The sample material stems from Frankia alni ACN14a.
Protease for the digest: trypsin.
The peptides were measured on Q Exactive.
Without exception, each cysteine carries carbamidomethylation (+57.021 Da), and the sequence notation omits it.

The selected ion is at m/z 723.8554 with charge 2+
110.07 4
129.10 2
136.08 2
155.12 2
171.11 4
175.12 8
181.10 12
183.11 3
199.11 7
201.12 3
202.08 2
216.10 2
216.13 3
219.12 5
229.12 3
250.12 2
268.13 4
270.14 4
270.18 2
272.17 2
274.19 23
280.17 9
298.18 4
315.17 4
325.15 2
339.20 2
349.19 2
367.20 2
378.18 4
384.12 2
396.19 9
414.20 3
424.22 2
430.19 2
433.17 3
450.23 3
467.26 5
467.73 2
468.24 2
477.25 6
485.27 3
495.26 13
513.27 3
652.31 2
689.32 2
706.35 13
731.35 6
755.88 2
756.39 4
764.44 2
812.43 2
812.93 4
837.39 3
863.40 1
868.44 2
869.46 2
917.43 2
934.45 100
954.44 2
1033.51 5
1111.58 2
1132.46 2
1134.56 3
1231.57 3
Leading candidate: AGSPTVPMPGYDVR
Probability: 99%
Not ruled out: none found
Mods: none; Theoretical neutral mass: 1445.6973 Da; Error: -0.7 ppm; Protein match: Acetyl-CoA synthetase of the propionate catabolism operon with firefly luciferase-like ATPase domain (prpE, Q0RTP1); Protein positions: 438-451; Species: Frankia alni
Identified fragments: 136.08 = immonium Y, 171.11 = int. PT-CO, 175.12 = y1+, 181.10 = int. PT-H2O, 183.11 = int. TV-H2O, 199.11 = int. PT, 201.12 = int. TV, 216.10 = b3+, 274.19 = y2+, 280.17 = int. PTV-H2O, 298.18 = int. PTV, 396.19 = b5-H2O+, 414.20 = b5+, 433.17 = int. PGYD, 467.73 = y8++, 485.27 = a6+, 495.26 = b6-H2O+, 513.27 = b6+, 689.32 = y6-NH3+, 706.35 = y6+, 837.39 = y7+, 934.45 = y8+, 1033.51 = y9+, 1134.56 = y10+